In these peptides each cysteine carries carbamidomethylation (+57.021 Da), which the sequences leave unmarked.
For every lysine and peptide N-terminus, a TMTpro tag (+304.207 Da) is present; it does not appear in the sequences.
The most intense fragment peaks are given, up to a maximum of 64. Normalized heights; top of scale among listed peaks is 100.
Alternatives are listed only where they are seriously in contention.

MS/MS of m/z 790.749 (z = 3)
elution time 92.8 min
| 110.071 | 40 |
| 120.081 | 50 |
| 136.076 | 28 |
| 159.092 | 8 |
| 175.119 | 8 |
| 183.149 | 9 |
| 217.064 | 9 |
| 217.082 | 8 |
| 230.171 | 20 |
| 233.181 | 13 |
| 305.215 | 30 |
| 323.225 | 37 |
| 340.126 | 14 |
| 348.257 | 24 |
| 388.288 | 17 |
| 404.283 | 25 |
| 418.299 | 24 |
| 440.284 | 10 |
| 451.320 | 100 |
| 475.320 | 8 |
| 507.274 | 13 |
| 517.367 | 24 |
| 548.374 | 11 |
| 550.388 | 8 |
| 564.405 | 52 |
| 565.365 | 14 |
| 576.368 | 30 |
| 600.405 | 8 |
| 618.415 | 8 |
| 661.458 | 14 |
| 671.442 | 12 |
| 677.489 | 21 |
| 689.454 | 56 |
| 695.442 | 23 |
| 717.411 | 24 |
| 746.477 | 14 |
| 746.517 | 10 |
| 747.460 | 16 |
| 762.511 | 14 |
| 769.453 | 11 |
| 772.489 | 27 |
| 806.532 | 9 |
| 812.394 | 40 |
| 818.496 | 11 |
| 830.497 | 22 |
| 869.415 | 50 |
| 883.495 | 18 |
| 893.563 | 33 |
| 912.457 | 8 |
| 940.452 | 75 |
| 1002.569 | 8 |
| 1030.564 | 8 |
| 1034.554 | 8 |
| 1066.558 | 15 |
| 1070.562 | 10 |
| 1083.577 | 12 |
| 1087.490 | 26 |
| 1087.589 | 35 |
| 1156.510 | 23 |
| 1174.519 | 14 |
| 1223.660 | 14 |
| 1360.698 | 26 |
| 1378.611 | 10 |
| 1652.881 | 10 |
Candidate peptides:
1. NDFMGAM(ox)SFGVSELLK (99%)
Modified residues: oxidation on M7
Molecular formula: C93[13C]14H170N20[15N]4O31S2
Intensity explained: 39%
Bond coverage: 11 of 15
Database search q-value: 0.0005
Measured neutral mass: 2369.225 Da
Order taken from the database: N1-M4, F9-G10
Matched peaks: 120.081 Imm-F; 305.215 tag ion; 451.320 y1; 564.405 y2; 677.489 y3; 806.532 y4; 812.394 b4; 869.415 b5; 893.563 y5; 912.457 a6; 940.452 b6; 1087.490 b7; 1156.510 b8-H2O; 1174.519 b8; 1378.611 b10

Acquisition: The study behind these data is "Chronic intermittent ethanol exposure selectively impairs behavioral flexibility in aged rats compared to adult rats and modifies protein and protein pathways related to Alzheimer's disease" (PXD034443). Origin (species): Rattus norvegicus. Hippocampus homogenized in 8 M urea/HEPES by sonication, reduced with TCEP, alkylated with iodoacetamide, trypsin digested; TMTpro labelled, fractionated, phosphopeptides enriched for phospho runs; analysed on Q Exactive HF. Digestion enzyme: trypsin. Spectra from Q Exactive HF.